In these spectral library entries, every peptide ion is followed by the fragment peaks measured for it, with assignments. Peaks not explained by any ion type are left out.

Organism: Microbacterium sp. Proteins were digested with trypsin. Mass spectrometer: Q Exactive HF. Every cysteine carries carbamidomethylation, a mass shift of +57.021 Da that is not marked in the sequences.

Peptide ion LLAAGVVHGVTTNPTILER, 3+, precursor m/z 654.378
* 157.1331;2 = internal LA-CO
* 175.1188;16 = y1
* 185.1285;2 = internal LA
* 195.0883;8 = internal HG
* 199.1804;100 = a2
* 200.1023;6 = internal AAG
* 209.1395;2 = internal VH-CO
* 227.1752;42 = b2
* 228.1337;3 = internal AGV
* 237.1348;7 = internal VH
* 256.1647;2 = internal LAA
* 294.1547;7 = internal VHG
* 298.2124;11 = b3
* 299.1714;14 = internal AAGV
* 304.1625;2 = y2
* 327.2014;2 = internal AGVV
* 393.2246;4 = internal GVVH
* 417.2458;6 = y3
* 530.3268;7 = y4
* 592.3203;6 = y11-NH3^2
* 631.3788;4 = y5
* 669.3555;4 = y12^2
* 728.4292;20 = y6
* 842.4678;5 = y7
* 943.5170;5 = y8
* 1044.5662;14 = y9
* 1143.6272;8 = y10
* 1200.6592;33 = y11
* 1337.7192;12 = y12
* 1338.7191;14 = y12 isotope
* 1436.7792;4 = y13
Confidence in the match: 99%

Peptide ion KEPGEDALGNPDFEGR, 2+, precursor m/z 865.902
* 175.1202;14 = y1
* 232.1409;40 = y2
* 240.1344;61 = b2-H2O
* 284.1250;19 = internal EPG
* 399.1515;47 = internal PGED
* 508.2529;45 = y4
* 656.2842;13 = b6
* 720.3281;87 = y6
* 737.3203;17 = y14^2
* 834.3766;17 = y7
* 891.3942;100 = y8
* 1004.4848;46 = y9
* 1075.5166;46 = y10
* 1190.5336;20 = y11
* 1376.6266;19 = y13
* 1473.6702;86 = y14
Confidence in the match: 99%